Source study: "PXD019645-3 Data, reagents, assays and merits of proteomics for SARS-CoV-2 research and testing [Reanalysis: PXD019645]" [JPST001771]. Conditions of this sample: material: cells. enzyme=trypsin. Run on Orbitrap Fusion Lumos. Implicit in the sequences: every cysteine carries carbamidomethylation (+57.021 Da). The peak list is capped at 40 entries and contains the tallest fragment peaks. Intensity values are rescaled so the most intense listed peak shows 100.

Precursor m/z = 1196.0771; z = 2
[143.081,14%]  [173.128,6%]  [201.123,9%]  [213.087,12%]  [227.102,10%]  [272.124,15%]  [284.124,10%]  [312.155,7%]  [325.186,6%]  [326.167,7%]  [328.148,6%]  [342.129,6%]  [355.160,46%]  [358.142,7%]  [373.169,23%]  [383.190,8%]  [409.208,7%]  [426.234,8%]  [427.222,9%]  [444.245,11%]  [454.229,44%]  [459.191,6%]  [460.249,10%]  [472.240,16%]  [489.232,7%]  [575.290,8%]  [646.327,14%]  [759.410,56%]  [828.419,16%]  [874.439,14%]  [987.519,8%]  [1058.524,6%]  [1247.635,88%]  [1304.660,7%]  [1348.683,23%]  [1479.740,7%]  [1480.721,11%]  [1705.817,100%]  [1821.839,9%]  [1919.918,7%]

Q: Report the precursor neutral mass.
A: It is 2390.140 Da, since (m/z − 1.00728) × 2 gives that value.

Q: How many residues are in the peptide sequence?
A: 22 residues.

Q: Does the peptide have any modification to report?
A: Nope.

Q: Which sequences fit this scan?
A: AAETVVDPEMTPYLDIANQTGR
Confidence: almost certain

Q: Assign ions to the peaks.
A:
m/z 1705.817: y15
m/z 1247.635: y11
m/z 759.410: y7
m/z 355.160: b4-H2O
m/z 454.229: b5-H2O
m/z 1348.683: y12
m/z 373.169: b4
m/z 472.240: b5
m/z 272.124: b3
m/z 874.439: y8
m/z 143.081: b2
m/z 646.327: y6
m/z 213.087: int DP
m/z 444.245: a5
m/z 227.102: int PE
m/z 201.123: int TV
m/z 987.519: y9
m/z 575.290: y5
m/z 1919.918: y17
m/z 489.232: int PYLD
m/z 312.155: int VDP
m/z 358.142: int PEM
m/z 1479.740: y13
m/z 173.128: int TV-CO
m/z 459.191: int PEMT
m/z 342.129: int DPE